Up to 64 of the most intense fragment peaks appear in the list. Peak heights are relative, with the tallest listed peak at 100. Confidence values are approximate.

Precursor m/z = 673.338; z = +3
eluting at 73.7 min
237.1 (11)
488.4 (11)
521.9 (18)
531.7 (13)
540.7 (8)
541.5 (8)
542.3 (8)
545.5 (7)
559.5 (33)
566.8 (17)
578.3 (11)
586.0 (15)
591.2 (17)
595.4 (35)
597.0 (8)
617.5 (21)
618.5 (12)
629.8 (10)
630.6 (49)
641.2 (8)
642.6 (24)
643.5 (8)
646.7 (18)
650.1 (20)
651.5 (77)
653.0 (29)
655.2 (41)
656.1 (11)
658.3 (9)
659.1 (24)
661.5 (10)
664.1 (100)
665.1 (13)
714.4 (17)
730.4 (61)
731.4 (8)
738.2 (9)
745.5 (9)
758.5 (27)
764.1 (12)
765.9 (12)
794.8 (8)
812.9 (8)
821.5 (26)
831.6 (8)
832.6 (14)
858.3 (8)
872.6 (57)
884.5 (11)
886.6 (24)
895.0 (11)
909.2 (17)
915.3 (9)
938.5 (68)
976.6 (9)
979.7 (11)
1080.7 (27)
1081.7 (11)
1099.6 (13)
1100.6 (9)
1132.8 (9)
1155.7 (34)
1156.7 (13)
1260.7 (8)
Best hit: [+43.0058]-VSFDVEQGARGAQAANVQK
Reliability: 0.85
Could also be: n/a
Theoretical neutral mass: 2016.9977 Da | Intensity explained: 44% | Protein: Cold shock protein CspC (cspC, P39158) | Taxon: Bacillus subtilis
Peak labels:
237.1 (11) none
488.4 (11) y4
521.9 (18) y10(2+)
531.7 (13) none
540.7 (8) none
541.5 (8) none
542.3 (8) none
545.5 (7) none
559.5 (33) y5
566.8 (17) b10(2+)
578.3 (11) none
586.0 (15) y12(2+)
591.2 (17) b5
595.4 (35) b11(2+)
597.0 (8) none
617.5 (21) none
618.5 (12) none
629.8 (10) none
630.6 (49) y6
641.2 (8) none
642.6 (24) none
643.5 (8) none
646.7 (18) none
650.1 (20) y13(2+)
651.5 (77) none
653.0 (29) none
655.2 (41) none
656.1 (11) none
658.3 (9) none
659.1 (24) none
661.5 (10) none
664.1 (100) none
665.1 (13) none
714.4 (17) y14(2+)
730.4 (61) b14(2+)
731.4 (8) none
738.2 (9) none
745.5 (9) none
758.5 (27) y7
764.1 (12) y15(2+)
765.9 (12) b15(2+)
794.8 (8) none
812.9 (8) none
821.5 (26) y16(2+)
831.6 (8) b7-17
832.6 (14) none
858.3 (8) none
872.6 (57) b17(2+)
884.5 (11) none
886.6 (24) y9
895.0 (11) y17(2+)
909.2 (17) none
915.3 (9) none
938.5 (68) y18(2+)
976.6 (9) b9
979.7 (11) none
1080.7 (27) none
1081.7 (11) none
1099.6 (13) none
1100.6 (9) none
1132.8 (9) b10
1155.7 (34) none
1156.7 (13) none
1260.7 (8) b12

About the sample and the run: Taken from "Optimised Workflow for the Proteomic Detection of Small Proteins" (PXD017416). Source organism: Bacillus subtilis subsp. subtilis str. 168. Digestion enzyme: trypsin. The method of fragmentation was CID. Fragment masses are of low resolution, good to about 0.5 m/z.